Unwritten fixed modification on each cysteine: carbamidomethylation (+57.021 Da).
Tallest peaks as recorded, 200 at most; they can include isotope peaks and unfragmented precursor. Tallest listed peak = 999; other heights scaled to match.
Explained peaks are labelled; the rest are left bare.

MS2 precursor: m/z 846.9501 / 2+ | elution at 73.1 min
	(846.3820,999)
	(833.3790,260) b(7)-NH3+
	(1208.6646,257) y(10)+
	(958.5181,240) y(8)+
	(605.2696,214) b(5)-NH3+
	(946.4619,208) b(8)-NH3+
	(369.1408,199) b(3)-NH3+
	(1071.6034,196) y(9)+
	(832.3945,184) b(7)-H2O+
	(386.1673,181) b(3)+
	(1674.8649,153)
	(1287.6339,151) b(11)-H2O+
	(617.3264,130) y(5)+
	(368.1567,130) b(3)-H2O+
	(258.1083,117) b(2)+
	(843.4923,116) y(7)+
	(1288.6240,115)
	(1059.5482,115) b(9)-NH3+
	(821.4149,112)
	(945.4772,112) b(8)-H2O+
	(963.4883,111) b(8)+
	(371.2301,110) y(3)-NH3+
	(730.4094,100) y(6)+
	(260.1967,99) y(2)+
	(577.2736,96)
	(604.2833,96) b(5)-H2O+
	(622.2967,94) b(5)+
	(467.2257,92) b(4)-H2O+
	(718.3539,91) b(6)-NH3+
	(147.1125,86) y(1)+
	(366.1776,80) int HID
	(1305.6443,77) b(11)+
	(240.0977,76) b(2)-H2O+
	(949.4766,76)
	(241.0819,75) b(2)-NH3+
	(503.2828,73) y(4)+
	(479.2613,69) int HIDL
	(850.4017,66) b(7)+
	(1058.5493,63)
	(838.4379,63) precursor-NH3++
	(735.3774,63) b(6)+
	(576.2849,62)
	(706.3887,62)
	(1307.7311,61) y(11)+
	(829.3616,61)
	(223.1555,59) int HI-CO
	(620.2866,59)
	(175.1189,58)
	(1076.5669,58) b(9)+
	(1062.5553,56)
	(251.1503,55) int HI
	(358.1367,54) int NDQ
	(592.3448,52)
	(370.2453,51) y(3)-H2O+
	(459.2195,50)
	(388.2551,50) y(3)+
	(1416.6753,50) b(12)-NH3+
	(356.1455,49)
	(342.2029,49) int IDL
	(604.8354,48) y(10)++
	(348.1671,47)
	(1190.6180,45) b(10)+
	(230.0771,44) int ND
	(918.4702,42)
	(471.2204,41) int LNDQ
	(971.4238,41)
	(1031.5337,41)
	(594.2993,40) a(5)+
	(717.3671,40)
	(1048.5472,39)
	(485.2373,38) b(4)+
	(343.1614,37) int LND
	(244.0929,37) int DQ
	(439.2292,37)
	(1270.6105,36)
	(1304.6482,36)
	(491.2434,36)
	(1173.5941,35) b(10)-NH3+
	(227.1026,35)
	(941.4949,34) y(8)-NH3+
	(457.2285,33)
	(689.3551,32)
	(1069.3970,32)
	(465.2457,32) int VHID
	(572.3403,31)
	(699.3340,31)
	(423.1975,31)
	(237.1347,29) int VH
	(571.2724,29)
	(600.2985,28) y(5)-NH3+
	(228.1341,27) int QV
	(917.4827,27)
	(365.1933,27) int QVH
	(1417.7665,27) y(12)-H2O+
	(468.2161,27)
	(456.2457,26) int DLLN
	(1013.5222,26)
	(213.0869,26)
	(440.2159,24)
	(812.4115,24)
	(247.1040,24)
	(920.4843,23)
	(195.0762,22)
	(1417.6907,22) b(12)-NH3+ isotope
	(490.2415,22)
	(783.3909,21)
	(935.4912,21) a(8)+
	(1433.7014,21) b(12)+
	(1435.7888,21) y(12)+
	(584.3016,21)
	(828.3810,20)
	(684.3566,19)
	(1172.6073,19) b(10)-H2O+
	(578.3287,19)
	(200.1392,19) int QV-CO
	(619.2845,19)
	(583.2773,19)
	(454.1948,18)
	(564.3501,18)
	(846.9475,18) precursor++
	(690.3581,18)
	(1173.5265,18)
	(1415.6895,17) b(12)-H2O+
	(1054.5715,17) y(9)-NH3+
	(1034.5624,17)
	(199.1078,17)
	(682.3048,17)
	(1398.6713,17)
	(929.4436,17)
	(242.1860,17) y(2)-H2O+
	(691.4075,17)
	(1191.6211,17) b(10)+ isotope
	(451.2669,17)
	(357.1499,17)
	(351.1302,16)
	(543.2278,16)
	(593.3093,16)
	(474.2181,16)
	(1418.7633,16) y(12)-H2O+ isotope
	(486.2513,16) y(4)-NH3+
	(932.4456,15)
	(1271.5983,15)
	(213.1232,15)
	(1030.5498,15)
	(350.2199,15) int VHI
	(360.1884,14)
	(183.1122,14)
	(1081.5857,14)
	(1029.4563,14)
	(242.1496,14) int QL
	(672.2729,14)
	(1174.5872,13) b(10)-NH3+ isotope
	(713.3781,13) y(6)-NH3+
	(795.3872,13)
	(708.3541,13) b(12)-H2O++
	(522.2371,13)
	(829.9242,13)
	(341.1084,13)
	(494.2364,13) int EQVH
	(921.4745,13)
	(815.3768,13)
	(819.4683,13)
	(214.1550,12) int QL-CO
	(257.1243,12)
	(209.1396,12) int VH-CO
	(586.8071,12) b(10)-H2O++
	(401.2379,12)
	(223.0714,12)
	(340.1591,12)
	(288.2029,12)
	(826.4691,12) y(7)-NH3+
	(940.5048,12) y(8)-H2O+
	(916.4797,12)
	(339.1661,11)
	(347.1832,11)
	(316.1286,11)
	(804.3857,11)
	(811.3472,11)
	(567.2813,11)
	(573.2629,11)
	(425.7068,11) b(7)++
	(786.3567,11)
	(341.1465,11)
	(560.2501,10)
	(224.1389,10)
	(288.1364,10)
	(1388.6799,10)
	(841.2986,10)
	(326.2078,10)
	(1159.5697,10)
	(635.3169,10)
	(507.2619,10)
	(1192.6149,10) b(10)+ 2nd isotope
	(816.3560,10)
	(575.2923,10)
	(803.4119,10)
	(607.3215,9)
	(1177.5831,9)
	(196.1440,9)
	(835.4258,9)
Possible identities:
- QEQVHIDLLNDQLK (99%)
Matched intensity: 59% | Precursor neutral mass: 1691.886 Da

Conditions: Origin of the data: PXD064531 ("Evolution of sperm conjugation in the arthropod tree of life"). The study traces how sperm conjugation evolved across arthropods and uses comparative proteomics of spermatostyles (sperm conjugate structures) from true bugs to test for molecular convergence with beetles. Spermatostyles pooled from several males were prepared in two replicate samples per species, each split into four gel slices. Recorded for this sample: organism: Cuerna striata; material: spermatostyles (pooled from several males); extract: SDS-PAGE gel slice, in-gel tryptic digest; fraction: gel slice 3. The protein sample was treated with trypsin for digestion. Acquisition was done on Orbitrap Fusion Lumos.